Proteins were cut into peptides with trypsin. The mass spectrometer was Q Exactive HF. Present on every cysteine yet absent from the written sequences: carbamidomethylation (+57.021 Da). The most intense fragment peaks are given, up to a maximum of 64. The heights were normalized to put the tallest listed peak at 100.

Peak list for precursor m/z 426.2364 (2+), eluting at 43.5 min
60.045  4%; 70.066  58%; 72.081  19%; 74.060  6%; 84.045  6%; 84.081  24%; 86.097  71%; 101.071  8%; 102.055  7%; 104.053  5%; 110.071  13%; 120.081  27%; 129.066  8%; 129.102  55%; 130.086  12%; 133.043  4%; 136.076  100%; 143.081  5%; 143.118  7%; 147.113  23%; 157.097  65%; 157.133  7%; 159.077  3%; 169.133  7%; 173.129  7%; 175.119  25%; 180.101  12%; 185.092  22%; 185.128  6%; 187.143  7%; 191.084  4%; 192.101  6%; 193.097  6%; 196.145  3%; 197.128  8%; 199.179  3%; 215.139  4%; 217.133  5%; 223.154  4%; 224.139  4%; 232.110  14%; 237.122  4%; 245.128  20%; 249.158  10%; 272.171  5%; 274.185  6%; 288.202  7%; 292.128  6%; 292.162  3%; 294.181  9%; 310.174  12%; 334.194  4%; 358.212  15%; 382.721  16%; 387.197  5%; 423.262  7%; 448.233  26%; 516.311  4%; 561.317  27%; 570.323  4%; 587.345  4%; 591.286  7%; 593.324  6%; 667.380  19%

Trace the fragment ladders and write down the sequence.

The neutral mass calculated from the precursor m/z 426.2364 and charge 2+ is 850.458 Da.

In the y series, reading runs from the C-terminus and begins at water plus a proton (19.018):
y1 147.113: +128.095 = K
y2 310.174: +163.061 = Y
y3 423.262: +113.088 = L/I
y4 570.323: +147.061 = F
y5 667.380: +97.057 = P
The whole peptide (MH+) lies 184.09 above the last y ion, matching perhaps P + S (order unknown)

Putting the steps together: (184.09 Da)PFLYK. This is not a full sequence. Leu and Ile weigh the same, so both are written L.

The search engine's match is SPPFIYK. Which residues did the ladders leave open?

SP weighs 184.085, for the gap of 184.09.
Peptide mass: 850.459 Da (calculated).

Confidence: 99%
Fragment ions: {"y1": 147.113, "y2": 310.174, "y3": 423.262, "y4": 570.323, "y5": 667.380, "y5++": 334.194, "y6++": 382.721, "b2": 185.092, "y1-H2O": 129.102, "y1-NH3": 130.086, "a1": 60.045, "a2": 157.097, "PF-CO internal": 217.133, "PF internal": 245.128, "PFI internal": 358.212, "immonium P": 70.066, "immonium K-NH3": 84.081, "immonium L/I": 86.097, "immonium F": 120.081, "immonium Y": 136.076}